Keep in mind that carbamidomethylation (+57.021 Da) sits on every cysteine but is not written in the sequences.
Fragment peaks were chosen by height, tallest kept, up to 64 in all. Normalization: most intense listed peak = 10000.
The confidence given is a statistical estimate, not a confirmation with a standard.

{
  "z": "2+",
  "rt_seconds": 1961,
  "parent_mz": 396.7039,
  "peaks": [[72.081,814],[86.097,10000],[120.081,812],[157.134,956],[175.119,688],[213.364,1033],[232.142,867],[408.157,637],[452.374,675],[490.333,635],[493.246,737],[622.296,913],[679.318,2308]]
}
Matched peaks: 175.12 = y(1) +R; 232.14 = y(2) +G; 622.30 = y(6); 679.32 = y(7) +G; 86.10 = Imm-L/I; 120.08 = Imm-F
Suggested sequence: IGAGFDGR (secure, 99%)
Mods: none
Molecular formula: C34H53N11O11
Calculated mass: 791.3926 Da
Intensity explained: 74%
Bond coverage: 4 of 7
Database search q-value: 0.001
Residues the ladder does not order: A3-D6

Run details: The sample under study is from Microbacterium sp. Experimental condition: strain: Viu2A. Peptides were produced with trypsin as the protease. The instrument in this experiment was Q Exactive HF.